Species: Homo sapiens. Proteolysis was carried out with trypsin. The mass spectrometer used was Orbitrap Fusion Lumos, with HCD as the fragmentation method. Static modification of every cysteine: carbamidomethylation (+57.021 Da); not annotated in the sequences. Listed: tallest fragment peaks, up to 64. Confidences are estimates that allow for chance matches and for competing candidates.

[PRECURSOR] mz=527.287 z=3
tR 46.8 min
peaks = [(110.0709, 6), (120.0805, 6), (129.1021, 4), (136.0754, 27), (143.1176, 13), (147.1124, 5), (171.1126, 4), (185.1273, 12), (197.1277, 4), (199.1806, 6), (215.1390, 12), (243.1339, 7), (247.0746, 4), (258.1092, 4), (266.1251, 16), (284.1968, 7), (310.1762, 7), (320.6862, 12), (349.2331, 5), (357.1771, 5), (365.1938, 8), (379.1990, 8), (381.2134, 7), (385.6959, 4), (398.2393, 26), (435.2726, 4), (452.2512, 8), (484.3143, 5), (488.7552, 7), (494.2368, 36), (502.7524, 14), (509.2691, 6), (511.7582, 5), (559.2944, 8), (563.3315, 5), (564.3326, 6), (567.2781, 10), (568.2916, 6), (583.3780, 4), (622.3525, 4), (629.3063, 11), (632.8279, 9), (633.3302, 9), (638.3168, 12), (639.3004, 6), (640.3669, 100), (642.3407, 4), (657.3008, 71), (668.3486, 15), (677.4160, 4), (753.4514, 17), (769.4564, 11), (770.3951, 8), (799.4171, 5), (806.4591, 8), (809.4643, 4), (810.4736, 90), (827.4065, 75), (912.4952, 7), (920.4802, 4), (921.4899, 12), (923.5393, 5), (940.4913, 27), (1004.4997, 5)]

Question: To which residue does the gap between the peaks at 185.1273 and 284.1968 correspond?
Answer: The step is 99.0695; valine (V) has residue mass 99.0684 and matches it.

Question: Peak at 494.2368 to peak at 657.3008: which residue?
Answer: The gap equals 163.0640 and corresponds to tyrosine (Y), which has a residue mass of 163.0633.

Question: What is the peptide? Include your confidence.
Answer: HQVEYLGLLENVR[+10.0083]
Match confidence: confident

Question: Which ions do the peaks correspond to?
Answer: 110.07: imm. H, 136.08: imm. Y, 143.12: internal LG-28, 171.11: internal LG, 185.13: y(1), 215.14: internal LE-28, 243.13: internal LE, 266.13: b(2), 284.20: y(2), 320.69: y(5)^2, 357.18: internal QVE, 365.19: b(3), 381.21: y(3)-17, 385.70: b(6)^2, 398.24: y(3), 494.24: b(4), 509.27: y(4)-18, 622.35: y(5)-18, 629.31: a(5), 640.37: y(5), 657.30: b(5), 753.45: y(6), 799.42: a(7), 810.47: y(7), 827.41: b(7), 912.50: a(8), 940.49: b(8)

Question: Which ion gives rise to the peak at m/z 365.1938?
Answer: m/z 365.1938 represents b(3), namely the first 3 residues (HQV), charge 1+.

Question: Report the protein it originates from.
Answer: Unconventional myosin-Id (MYO1D, O94832), residues 608 to 620.